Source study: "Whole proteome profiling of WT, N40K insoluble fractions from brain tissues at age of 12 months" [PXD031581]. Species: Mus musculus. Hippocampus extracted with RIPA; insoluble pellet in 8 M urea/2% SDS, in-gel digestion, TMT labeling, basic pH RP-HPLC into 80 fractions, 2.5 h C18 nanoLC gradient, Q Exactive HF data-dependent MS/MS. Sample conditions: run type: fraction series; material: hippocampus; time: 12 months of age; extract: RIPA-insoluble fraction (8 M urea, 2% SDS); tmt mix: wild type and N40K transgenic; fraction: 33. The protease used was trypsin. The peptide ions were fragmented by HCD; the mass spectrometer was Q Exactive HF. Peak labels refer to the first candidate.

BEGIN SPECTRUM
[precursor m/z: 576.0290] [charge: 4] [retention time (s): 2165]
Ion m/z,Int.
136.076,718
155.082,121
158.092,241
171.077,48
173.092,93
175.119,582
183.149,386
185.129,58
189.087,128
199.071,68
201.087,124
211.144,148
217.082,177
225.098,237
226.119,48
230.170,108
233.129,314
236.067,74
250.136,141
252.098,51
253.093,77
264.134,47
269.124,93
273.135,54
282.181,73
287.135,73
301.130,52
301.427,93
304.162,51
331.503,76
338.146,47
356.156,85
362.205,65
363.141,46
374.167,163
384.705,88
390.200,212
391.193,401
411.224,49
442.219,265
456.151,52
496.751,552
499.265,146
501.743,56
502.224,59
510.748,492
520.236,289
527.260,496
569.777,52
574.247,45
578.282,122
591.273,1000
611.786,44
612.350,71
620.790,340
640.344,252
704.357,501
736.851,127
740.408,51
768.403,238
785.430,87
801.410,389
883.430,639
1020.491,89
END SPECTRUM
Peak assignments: y1 = 175.119, y2 = 304.162, y3 = 391.193, y4 = 520.236, y5 = 591.273, y6 = 704.357, y7 = 801.410, b1 = 390.200, b2 = 527.260, b2(2+) = 264.134, b3 = 640.344, b4 = 768.403, b4(2+) = 384.705, b5 = 883.430, b5(2+) = 442.219, b6 = 1020.491, b6(2+) = 510.748, b8(2+) = 620.790, y1-NH3 = 158.092, y2-NH3 = 287.135, y3-NH3 = 374.167, y4-H2O = 502.224, y5-NH3 = 574.247, b6-H2O(2+) = 501.743, b8-H2O(2+) = 611.786, a1 = 362.205, a2 = 499.265, a3 = 612.350, a4 = 740.408, internal GP = 155.082, internal AE-CO = 173.092, internal PL-CO = 183.149, internal LA = 185.129, internal ES-CO = 189.087, internal ES-H2O = 199.071, internal AE = 201.087, internal PL = 211.144, internal ES = 217.082, internal DH-CO = 225.098, internal DH = 253.093, internal HY-CO = 273.135, internal PLA = 282.181, internal HY = 301.130, internal PLAE = 411.224, imm. Y = 136.076, tag ion = 230.170
Matches: {"(+229.16)-C(+57.02)HLQDHYGPYPLAESER": "very high"}
Mass error: +0.9 ppm
Matched intensity: 83%
Backbone bonds with an ion: 14 of 16
Species: Mus musculus
Observed mass: 2300.087 Da
Order not shown by the fragments: Y7-G8, P9-Y10